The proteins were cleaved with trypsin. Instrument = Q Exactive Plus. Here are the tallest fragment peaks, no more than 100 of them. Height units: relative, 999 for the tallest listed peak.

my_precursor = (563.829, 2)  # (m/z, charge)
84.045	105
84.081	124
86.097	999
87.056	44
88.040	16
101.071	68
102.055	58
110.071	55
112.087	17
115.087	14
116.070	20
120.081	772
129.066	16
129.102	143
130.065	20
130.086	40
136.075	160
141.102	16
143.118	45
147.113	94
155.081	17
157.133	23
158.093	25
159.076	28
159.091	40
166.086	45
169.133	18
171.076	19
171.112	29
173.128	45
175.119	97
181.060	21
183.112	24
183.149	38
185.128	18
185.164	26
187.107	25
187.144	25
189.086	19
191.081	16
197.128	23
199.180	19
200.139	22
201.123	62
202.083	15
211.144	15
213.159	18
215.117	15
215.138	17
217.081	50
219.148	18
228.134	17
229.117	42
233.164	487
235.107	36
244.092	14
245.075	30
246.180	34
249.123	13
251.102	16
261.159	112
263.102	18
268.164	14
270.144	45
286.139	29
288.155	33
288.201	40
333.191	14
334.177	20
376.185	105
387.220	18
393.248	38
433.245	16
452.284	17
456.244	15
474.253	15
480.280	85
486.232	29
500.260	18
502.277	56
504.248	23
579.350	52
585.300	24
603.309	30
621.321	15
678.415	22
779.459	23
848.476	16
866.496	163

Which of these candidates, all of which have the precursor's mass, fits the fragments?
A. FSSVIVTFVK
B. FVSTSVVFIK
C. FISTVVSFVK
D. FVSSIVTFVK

C, sequence FISTVVSFVK.

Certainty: very high
Fragment assignments:
imm L/I: 86.097
imm F: 120.081
a2: 233.164
y8: 866.496
y1-18: 129.102
imm K-17: 84.081
b2: 261.159
y1: 147.113
y4: 480.280
int IS: 201.123
y5: 579.350
int STV-18: 270.144
int IS-28: 173.128
y1-17: 130.086
y3: 393.248
int SF: 235.107
y2: 246.180
int STV: 288.155
int VS: 187.107
int IS-18: 183.112
y7: 779.459
y6: 678.415
int VSF: 334.177
int ST: 189.086
int ST-18: 171.076
int STVV: 387.220
int VVSF: 433.245
y8-18: 848.476